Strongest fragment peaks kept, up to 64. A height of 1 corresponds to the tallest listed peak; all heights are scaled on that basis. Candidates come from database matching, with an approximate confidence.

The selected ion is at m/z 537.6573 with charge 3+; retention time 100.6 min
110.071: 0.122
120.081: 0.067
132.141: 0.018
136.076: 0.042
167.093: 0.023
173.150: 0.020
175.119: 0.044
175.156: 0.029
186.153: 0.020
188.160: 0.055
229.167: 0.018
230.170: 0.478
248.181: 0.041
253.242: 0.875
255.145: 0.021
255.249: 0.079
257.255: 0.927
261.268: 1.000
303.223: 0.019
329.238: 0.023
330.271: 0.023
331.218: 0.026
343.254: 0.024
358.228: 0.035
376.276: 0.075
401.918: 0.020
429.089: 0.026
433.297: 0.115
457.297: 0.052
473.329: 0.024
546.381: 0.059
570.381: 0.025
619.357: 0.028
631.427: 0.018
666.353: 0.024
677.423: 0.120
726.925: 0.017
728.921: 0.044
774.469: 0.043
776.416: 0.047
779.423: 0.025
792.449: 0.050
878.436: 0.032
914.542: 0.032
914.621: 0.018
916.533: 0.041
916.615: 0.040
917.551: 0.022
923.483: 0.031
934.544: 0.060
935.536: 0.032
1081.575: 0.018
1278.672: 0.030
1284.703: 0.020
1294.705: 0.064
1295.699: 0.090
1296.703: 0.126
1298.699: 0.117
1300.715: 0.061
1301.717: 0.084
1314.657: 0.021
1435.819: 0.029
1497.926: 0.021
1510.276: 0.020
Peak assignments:
  376.276 y1 +K(tmt)
  433.297 y2 +G
  546.381 y3 +L
  677.423 y4 +M
  792.449 y5 +D
  923.483 y6 +M
  331.218 b1 +(tmt)-T
  934.544 b4 +K(tmt)MD
  916.533 b4-H2O
  303.223 a1
  230.170 intact tag
Plausible peptides:
* (tmt)-TK(tmt)MDMLGK(tmt) - probable, 90%
Monoisotopic mass: 1609.9504 Da
Matched intensity: 18%
Backbone bonds with an ion: 7 of 7
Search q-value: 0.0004
Species: Mytilus galloprovincialis

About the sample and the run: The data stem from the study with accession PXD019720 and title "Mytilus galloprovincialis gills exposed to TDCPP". Origin (species): Mytilus galloprovincialis. Proteins were proteolysed with trypsin. Tandem mass spectra were obtained on LTQ Orbitrap Elite.